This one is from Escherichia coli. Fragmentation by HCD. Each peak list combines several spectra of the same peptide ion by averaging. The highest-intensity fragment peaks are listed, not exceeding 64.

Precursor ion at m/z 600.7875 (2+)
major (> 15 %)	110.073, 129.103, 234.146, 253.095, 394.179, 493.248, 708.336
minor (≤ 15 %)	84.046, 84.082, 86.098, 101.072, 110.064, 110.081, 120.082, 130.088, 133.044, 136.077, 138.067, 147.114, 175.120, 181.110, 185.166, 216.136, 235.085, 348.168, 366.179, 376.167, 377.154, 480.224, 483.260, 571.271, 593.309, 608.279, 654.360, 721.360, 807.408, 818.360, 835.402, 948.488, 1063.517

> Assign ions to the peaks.
H immonium 110.073 | b2 253.095 | y3 394.179 | y2 234.146 | y1-H2O 129.103 | b6 708.336 | y4 493.248 | K-NH3 immonium 84.082 | y1 147.114 | y8 948.488 | y9 1063.517 | L/I immonium 86.098 | b3-H2O 348.168 | C(cam) immonium 133.044 | y1-NH3 130.088 | y7 835.402 | b7 807.408 | y5 608.279 | b4 480.224 | b3 366.179 | b5 593.309 | y2-H2O 216.136 | y6 721.360 | b2-H2O 235.085 | y3-H2O 376.167 | y3-NH3 377.154

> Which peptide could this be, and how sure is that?
HDLNLDVC(+57.02)SK
Confidence: 0.99